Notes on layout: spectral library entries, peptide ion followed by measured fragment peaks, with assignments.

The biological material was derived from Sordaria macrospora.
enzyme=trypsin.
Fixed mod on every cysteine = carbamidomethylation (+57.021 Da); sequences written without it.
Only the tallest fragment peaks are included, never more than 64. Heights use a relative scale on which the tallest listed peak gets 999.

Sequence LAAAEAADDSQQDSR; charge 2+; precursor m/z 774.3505
115.085 78 internal-AA-CO
126.423 24
126.435 22
129.103 104
143.081 145 internal-AA
157.133 150 a2
173.092 28 internal-AE-CO
175.119 55 y1
185.128 456 b2
197.333 52
201.086 127 internal-AE
203.067 15 internal-DS
211.144 85
214.118 74 internal-AAA
217.081 31
234.146 15
255.710 16
256.165 445 b3
262.151 330 y2
272.123 211 internal-AAE
282.181 58
298.140 32
299.207 97 a4
314.170 25
325.151 35
327.201 125 b4
340.187 18
343.160 188 internal-AAAE
367.197 37
369.177 30
377.178 29 y3
385.208 92
411.224 100
414.197 111
428.248 67 a5
438.234 72 b5-H2O
456.243 96 b5
482.257 81
485.230 20
499.290 25 a6
505.236 72 y4
527.284 78 b6
546.728 17 y10^2
633.292 65 y5
720.328 318 y6
740.367 45
835.351 367 y7
858.415 27
863.174 21
929.441 22
950.380 676 y8
1003.403 37 y9-H2O
1004.379 31
1021.188 19
1021.417 936 y9
1022.401 22
1074.453 29 y10-H2O
1075.419 25 y10-NH3
1092.456 999 y10
1203.481 134 y11-H2O
1221.495 480 y11
1292.542 303 y12
1363.577 178 y13
1446.079 29
Conf.: 0.99

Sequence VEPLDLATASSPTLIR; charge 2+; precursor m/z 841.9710
120.081 40
129.102 33
136.076 32
147.113 20
175.119 131 y1
183.149 182 internal-PL-CO
201.123 115 a2
211.144 117 internal-PL
226.117 38
229.118 118 b2
284.124 20
304.161 48
326.171 639 b3
397.206 31
411.260 107 a4
437.204 63
439.254 189 b4
463.174 27
482.300 64
510.292 141 internal-PLDLA
520.237 75
536.273 31 b5-H2O
550.285 35
554.280 30 b5
571.320 64
593.325 72
599.390 141 y5
611.337 33 internal-PLDLAT
625.377 23
639.342 20
653.376 98
664.362 29
667.365 44 b6
682.376 25
686.424 177 y6
718.911 107 y14-H2O^2
727.914 144 y14^2
738.401 37 b7
773.452 507 y7
832.880 156
844.489 464 y8
850.485 29
878.480 51
886.513 40
901.505 28
909.485 26
927.522 46 y9-H2O
945.536 999 y9
998.562 85 y10-H2O
1016.573 816 y10
1017.561 43
1041.596 41
1042.619 51
1087.529 37
1129.656 326 y11
1163.537 76
1219.597 45
1226.662 52 y12-H2O
1244.685 456 y12
1357.764 86 y13
1379.589 29
1454.819 189 y14
1508.627 30
1592.755 26
Conf.: 0.99